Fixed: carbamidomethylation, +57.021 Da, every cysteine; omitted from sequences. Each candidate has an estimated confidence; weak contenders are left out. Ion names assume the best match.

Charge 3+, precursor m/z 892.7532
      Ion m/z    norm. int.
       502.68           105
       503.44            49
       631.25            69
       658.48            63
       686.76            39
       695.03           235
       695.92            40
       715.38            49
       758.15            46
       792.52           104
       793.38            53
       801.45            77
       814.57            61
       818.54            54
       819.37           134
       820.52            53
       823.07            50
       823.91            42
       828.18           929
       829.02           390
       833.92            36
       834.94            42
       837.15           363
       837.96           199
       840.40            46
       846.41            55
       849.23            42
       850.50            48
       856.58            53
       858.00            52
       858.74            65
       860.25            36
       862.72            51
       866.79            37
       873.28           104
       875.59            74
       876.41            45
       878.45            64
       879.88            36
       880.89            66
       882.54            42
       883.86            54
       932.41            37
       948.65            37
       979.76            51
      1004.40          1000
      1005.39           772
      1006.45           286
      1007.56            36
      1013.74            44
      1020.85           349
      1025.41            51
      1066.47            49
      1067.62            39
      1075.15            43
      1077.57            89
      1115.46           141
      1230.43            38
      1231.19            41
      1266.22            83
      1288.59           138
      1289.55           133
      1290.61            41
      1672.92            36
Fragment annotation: 850.50 -> y8, 1004.40 -> y10 +PG, 502.68 -> y10^2, 695.03 -> y14^2, 1066.47 -> y20^2, 818.54 -> b7, 1288.59 -> b11, 758.15 -> b13^2 +PE, 1672.92 -> b15 +SA, 837.15 -> b15^2, 792.52 -> b14-18^2, 828.18 -> b15-18^2, 1005.39 -> y10 13C, 1289.55 -> b11 13C
Candidate: SICAICIDNKLPESAPGEEDSTAAK, probability 90%
Calculated mass: 2675.2418 Da; Mass error: -1.5 ppm; Explained intensity: 52%; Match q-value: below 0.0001; Residues whose order the peaks leave open: S1-I5, C6-I7, D8-L11, P12-E13, S14-A15, P16-G17, E18-K25

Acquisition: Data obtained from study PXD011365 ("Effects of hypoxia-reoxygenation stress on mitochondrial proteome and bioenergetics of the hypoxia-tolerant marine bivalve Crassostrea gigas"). The sample was prepared from Magallana gigas. Conditions of this sample: material: gill mitochondria; extract: phosphoprotein-enriched mitochondrial proteins. The enzyme used for digestion was trypsin. Fragment tolerance: 0.5 m/z.